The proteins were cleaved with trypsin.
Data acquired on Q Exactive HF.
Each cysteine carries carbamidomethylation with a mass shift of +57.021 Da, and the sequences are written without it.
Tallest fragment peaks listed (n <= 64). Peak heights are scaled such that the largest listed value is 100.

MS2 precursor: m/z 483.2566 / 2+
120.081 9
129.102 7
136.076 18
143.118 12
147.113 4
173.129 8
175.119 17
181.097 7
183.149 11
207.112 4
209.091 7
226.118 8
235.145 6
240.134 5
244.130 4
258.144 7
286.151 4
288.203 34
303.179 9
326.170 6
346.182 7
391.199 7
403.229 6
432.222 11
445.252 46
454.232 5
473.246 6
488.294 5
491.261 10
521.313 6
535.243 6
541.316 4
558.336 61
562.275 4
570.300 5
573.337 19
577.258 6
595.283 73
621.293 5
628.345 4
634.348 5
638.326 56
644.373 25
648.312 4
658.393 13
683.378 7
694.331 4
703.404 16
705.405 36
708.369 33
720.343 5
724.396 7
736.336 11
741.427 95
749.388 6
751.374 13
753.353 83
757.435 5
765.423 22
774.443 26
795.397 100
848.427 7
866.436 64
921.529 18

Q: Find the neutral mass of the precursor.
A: Taking the proton mass 1.00728 off the m/z and then multiplying by 2 gives 964.499 Da.

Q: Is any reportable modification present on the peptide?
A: No, nothing to report.

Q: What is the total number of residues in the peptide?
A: It has 8 residues.

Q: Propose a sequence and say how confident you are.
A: GLSLYEQR
Match confidence: high, 99%

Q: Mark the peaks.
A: [(136.076, "imm(Y)"), (143.118, "a2"), (175.119, "y1"), (240.134, "b3-H2O"), (258.144, "b3"), (286.151, "y2-NH3"), (303.179, "y2"), (432.222, "y3"), (595.283, "y4"), (708.369, "y5"), (795.397, "y6")]

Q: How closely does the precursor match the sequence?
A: Theory gives m/z 483.2562; the error is then +0.9 ppm.

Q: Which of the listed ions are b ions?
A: b3.